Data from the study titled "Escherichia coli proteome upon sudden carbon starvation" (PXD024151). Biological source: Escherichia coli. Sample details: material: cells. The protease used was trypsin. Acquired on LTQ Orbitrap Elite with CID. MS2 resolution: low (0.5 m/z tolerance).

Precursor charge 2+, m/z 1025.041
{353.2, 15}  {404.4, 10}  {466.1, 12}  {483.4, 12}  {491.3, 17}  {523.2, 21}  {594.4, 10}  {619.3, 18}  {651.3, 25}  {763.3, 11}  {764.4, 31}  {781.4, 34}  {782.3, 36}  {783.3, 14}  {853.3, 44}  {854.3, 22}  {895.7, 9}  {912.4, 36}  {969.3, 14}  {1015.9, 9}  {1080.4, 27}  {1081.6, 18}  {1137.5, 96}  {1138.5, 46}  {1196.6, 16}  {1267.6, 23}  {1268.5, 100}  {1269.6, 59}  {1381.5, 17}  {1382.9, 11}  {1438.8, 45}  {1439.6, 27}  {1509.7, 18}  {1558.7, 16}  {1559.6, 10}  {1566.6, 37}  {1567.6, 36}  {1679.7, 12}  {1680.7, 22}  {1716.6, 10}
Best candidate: QAAVLGAGIMGGGIAYQSAWK
Certainty: confident
Mods: none | Chemical formula: C92H145N25O26S | Bond coverage: 12 of 20 | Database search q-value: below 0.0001 | Protein match: Fatty acid oxidation complex subunit alpha (fadB, Q8X8I2) | Position in protein: 315-335 | Neutral mass: 2048.067 Da | Residues the ladder does not order: Q1-V4, G12-I14, S18-K21
Fragment ions: y12 = 1268.5, y11 = 1137.5, y12 isotope = 1269.6, y11 isotope = 1138.5, y14 = 1438.8, y7 = 853.3, y16 = 1566.6, y6 = 782.3, b10 = 912.4, y16 isotope = 1567.6, b9 = 781.4, b9-17 = 764.4, y14 isotope = 1439.6, y10 = 1080.4, b8-17 = 651.3, b15 = 1267.6, y7 isotope = 854.3, b6-17 = 523.2, y15 = 1509.7, y5 = 619.3, y10 isotope = 1081.6, y4 = 491.3, y13 = 1381.5, b17 = 1558.7, b14 = 1196.6, b4-17 = 353.2, b11 = 969.3, y6 isotope = 783.3, y17 = 1679.7, b5-17 = 466.1, b5 = 483.4, b9-18 = 763.3, b17 isotope = 1559.6, parent-18^2+ = 1015.9